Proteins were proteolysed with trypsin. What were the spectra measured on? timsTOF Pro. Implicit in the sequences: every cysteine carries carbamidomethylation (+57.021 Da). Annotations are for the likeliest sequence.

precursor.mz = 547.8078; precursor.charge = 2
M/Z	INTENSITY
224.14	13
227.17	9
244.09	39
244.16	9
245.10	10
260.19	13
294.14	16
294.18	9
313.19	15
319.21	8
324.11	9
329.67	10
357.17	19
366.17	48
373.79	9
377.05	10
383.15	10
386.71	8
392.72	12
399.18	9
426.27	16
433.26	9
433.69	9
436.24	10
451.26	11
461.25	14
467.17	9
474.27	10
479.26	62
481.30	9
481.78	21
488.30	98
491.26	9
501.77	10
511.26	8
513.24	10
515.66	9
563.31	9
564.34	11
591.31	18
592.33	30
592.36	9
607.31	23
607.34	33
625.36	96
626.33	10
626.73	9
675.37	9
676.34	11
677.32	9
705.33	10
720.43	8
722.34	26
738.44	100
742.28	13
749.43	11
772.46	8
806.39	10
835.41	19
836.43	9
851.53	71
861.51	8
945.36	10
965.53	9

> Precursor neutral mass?
M = (m/z − 1.00728) × 2 = 1093.601 Da.

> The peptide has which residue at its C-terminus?
Lysine, symbol K.

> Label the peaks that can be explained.
* 260.19 = y2+ +LK
* 488.30 = y4+ +N(deam)L
* 625.36 = y5+ +H
* 313.19 = y5++
* 738.44 = y6+ +I
* 851.53 = y7+ +L
* 426.27 = y7++
* 244.09 = b2+ +DQ
* 357.17 = b3+ +L
* 607.31 = b5+ +IH
* 722.34 = b6+ +N(deam)
* 835.41 = b7+ +L
* 481.78 = y8-NH3++
* 366.17 = int(IHN(deam))
* 479.26 = int(LIHN(deam))

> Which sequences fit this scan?
1) DQLIHN(deam)LLK: near certain, 99%

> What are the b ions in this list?
b2, b3, b5, b6 and b7.

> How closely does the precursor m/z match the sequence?
A theoretical m/z of 547.8139 puts the error at -11.1 ppm.

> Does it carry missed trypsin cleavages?
Zero missed sites.

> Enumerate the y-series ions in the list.
y2, y4, y5, y6 and y7.